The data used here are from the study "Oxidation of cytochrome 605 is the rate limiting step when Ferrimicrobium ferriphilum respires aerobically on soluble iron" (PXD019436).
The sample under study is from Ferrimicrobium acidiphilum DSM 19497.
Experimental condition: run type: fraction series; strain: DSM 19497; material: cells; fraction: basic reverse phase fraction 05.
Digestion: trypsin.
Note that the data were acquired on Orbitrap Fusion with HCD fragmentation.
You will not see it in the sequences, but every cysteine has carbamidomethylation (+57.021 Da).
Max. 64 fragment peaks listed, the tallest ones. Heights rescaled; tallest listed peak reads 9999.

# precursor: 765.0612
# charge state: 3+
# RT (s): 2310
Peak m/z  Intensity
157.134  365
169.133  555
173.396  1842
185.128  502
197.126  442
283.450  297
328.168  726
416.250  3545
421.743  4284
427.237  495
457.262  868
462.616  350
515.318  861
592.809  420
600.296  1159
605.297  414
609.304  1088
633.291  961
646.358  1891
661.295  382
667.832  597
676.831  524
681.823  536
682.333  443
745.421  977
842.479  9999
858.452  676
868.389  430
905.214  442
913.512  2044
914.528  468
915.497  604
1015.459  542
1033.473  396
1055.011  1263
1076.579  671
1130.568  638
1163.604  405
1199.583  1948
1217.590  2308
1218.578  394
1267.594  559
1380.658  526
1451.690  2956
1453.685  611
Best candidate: LAFFEHLGSQSYAPVMVPATK
Confidence: 99%
PTMs: none; Chemical formula: C107H161N25O29S; Mass error: +0.2 ppm; Source protein: DUF4268 domain-containing protein (FEAC_03630, A0A0D8FXP1); Position in protein: 172-192; Organism: Ferrimicrobium acidiphilum; Order not shown by the fragments: L1-A2, F3-L7, G8-Q10, P18-K21
Ions assigned:
* 416.250 = y4+
* 515.318 = y5+
* 646.358 = y6+
* 745.421 = y7+
* 842.479 = y8+
* 421.743 = y8++
* 913.512 = y9+
* 457.262 = y9++
* 1076.579 = y10+
* 1163.604 = y11+
* 185.128 = b2+
* 858.452 = b7+
* 1130.568 = b10+
* 1217.590 = b11+
* 609.304 = b11++
* 1380.658 = b12+
* 1451.690 = b13+
* 1199.583 = b11-H2O+
* 600.296 = b11-H2O++
* 681.823 = b12-H2O++
* 157.134 = a2+
* 169.133 = internal PV-CO
* 197.126 = internal PV
* 328.168 = internal PVM
* 427.237 = internal PVMV